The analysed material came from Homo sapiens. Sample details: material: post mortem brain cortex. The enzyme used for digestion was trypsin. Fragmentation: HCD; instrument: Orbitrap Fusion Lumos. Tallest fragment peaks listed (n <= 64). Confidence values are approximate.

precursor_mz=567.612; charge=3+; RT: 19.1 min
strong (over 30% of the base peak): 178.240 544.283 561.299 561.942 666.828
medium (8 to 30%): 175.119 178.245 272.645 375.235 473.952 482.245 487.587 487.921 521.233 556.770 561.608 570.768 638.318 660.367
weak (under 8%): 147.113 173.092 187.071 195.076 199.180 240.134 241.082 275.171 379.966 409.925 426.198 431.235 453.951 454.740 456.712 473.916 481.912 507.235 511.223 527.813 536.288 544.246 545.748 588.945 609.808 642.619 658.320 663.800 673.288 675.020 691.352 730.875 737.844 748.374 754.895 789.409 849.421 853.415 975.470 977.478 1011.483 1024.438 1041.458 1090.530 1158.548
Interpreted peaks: y1 +R at 175.12, y3 +LS at 375.24, y5 +GE at 561.30, y6 +V at 660.37, y7 +E at 789.41, y9 +GE at 975.47, y11^2 +SR at 609.81, y12^2 +G at 638.32, y13^2 +G at 666.83, y14^2 +K at 730.88, y14^3 at 487.59, b2 +(pyro)-QE at 241.08, b4 +KG at 426.20, b9^2 at 456.71, b10 +E at 1041.46, b10^2 at 521.23, b11^2 +V at 570.77, b13^2 +GE at 663.80, y13-17^2 at 658.32, b10-17 at 1024.44, prec-18^3 at 561.61, prec-17^3 at 561.94, int GE at 187.07, y14^3 13C at 487.92
Sequences that fit:
* (pyro)-QEKGGSRGEEVGELSR - 99%
Modifications: cyclisation to pyroglutamate on the N-terminus; Theoretical neutral mass: 1699.8125 Da; Share of listed intensity explained: 58%; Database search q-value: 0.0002; From protein: 2',3'-cyclic-nucleotide 3'-phosphodiesterase (CNP, P09543); Organism: Homo sapiens